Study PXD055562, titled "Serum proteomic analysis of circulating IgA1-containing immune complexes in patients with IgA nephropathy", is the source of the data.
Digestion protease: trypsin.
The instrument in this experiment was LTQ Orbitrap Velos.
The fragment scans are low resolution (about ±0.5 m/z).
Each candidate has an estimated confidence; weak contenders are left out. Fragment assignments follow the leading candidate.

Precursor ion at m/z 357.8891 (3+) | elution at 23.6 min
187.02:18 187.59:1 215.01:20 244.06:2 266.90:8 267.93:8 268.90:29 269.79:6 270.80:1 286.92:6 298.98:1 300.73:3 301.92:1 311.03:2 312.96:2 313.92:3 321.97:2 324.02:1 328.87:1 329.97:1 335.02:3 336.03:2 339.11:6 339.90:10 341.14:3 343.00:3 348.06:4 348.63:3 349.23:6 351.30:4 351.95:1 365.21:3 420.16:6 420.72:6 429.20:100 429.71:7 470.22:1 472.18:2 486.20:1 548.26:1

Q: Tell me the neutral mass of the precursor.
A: The neutral mass is 1070.645 Da, from (m/z − 1.00728) × 3.

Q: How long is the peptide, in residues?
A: Peptide length = 9 residues.

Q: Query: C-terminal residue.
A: Arginine, symbol R.

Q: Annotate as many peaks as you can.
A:
300.73,y5^2
365.21,y6^2 +E
429.20,y7^2 +Q
215.01,b2 +TI
187.02,a2

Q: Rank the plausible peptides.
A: TIQELLAKR
Certainty: 99%

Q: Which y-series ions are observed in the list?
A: y5, y6 and y7.

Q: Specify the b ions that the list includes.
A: b2.